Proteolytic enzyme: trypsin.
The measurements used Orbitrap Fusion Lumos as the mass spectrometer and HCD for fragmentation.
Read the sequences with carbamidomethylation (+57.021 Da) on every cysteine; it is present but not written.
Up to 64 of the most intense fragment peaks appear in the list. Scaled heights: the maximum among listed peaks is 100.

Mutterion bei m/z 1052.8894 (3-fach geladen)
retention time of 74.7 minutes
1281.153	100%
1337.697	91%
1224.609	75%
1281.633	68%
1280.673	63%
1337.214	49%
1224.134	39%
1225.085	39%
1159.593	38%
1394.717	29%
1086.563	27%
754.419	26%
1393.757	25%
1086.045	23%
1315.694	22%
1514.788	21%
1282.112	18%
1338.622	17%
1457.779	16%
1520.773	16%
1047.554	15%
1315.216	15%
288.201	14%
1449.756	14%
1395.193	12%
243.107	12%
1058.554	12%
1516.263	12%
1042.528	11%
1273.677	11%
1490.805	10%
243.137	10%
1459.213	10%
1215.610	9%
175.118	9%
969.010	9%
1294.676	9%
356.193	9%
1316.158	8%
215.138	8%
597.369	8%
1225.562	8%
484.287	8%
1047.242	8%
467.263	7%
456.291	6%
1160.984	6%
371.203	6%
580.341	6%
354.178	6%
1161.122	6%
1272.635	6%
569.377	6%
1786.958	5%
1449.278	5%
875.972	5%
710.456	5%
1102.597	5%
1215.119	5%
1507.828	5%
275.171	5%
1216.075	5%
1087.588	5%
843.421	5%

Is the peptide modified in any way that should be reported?
No.

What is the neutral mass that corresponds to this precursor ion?
3155.646 Da, obtained as 3 × (m/z − 1.00728).

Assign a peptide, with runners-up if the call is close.
KNQLLLEFSFWNEPVPRPGPNIYELR (confidence 99%)

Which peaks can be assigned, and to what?
1280.673 y(21) 2+, 1337.214 y(22) 2+, 1224.134 y(20) 2+, 1159.593 y(19) 2+, 754.419 y(13) 2+, 1393.757 y(23) 2+, 1086.045 y(18) 2+, 1514.788 y(25) 2+, 1457.779 y(24) 2+, 1520.773 b(12), 288.201 y(2), 243.107 internal-NQ, 1058.554 y(9), 1042.528 y(17) 2+, 1490.805 y(13)-NH3, 1215.610 y(20)-NH3 2+, 175.118 y(1), 969.010 y(16) 2+, 1294.676 y(11)-NH3, 356.193 internal-NQL, 597.369 b(5), 484.287 b(4), 467.263 b(4)-NH3, 456.291 a(4), 371.203 b(3), 580.341 b(5)-NH3, 354.178 b(3)-NH3, 569.377 a(5), 1449.278 y(24)-NH3 2+, 875.972 y(15) 2+, 710.456 b(6), 1215.119 y(20)-H2O 2+, 1507.828 y(13)